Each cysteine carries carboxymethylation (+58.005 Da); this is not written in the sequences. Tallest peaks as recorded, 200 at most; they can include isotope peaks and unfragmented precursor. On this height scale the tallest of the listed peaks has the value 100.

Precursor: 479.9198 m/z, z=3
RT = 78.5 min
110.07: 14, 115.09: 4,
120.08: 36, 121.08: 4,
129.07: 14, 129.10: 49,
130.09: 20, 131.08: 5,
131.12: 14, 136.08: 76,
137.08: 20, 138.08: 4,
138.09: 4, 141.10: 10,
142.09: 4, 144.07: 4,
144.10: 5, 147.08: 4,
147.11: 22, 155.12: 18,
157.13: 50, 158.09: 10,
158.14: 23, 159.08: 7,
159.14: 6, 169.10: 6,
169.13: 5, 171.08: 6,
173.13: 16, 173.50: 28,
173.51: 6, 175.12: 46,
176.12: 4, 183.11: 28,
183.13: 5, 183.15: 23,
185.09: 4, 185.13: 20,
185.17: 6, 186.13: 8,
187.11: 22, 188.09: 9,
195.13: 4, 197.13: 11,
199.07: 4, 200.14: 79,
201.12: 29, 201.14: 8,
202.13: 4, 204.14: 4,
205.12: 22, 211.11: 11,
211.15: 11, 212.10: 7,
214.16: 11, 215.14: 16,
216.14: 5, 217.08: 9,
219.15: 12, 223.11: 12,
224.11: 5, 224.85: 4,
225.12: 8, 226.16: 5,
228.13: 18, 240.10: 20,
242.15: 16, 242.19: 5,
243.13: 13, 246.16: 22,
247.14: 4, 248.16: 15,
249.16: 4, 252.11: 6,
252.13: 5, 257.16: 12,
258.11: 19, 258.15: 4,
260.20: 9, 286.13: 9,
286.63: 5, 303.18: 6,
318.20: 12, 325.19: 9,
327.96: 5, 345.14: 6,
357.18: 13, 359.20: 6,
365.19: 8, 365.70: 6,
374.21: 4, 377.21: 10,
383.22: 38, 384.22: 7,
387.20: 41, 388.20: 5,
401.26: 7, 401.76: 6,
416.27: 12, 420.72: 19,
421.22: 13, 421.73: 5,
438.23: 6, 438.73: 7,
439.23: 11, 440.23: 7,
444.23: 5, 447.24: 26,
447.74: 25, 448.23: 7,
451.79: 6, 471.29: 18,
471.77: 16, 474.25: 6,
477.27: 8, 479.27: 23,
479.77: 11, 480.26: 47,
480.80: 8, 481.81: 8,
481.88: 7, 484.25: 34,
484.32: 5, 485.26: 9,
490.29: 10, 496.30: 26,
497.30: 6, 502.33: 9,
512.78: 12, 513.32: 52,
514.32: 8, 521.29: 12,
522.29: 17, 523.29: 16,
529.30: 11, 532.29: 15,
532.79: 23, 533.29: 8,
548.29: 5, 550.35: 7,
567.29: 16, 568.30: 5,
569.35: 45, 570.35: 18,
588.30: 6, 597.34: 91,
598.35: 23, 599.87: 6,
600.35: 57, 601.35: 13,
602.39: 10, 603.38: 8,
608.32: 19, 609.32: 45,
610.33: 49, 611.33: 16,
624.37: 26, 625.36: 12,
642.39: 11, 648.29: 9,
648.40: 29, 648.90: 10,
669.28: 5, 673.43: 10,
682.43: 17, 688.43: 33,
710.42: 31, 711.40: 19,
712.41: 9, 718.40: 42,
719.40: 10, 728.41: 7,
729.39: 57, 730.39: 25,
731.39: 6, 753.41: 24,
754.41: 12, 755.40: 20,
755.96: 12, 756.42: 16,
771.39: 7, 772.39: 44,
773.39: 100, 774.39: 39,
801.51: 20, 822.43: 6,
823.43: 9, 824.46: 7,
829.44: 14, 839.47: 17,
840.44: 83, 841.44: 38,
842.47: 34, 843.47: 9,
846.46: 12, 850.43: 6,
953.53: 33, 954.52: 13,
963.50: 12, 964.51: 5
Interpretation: NLEQISEQIHAR
Confidence in the match: very strong
Modifications: none; Chemical formula: C60H100N20O21; Calculated mass: 1436.7372 Da; Precursor error: +0.3 ppm; Matched intensity: 20%; Bonds covered: 10 of 11; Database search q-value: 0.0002; Protein: SH3 domain-binding protein 5-like (SH3BP5L, Q7L8J4); Location: 263-274; Order taken from the database: N1-L2
Assigned peaks:
* 110.07 = imm H
* 158.09 = y(1)-NH3+
* 175.12 = y(1)+
* 176.12 = y(1)+ isotope
* 200.14 = a(2)+
* 201.14 = a(2)+ isotope
* 211.11 = b(2)-NH3+
* 228.13 = b(2)+
* 246.16 = y(2)+
* 345.14 = internal SEQ
* 357.18 = b(3)+
* 377.21 = y(6)++
* 383.22 = y(3)+
* 384.22 = y(3)+ isotope
* 420.72 = y(7)++
* 474.25 = precursor-NH3+++
* 477.27 = y(8)++
* 496.30 = y(4)+
* 497.30 = y(4)+ isotope
* 532.29 = y(9)-H2O++
* 532.79 = y(9)-NH3++
* 533.29 = y(9)-NH3++ isotope
* 588.30 = b(10)-NH3++
* 624.37 = y(5)+
* 625.36 = y(5)+ isotope
* 753.41 = y(6)+
* 754.41 = y(6)+ isotope
* 822.43 = y(7)-H2O+
* 840.44 = y(7)+
* 841.44 = y(7)+ isotope
* 953.53 = y(8)+
* 954.52 = y(8)+ isotope

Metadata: The biological material was derived from Homo sapiens. Sample conditions: material: immortalized podocytes, streptavidin pulldown; treatment: BioID bait Rac1; genotype: wild type. The sample was digested using trypsin. Measured on Orbitrap Fusion.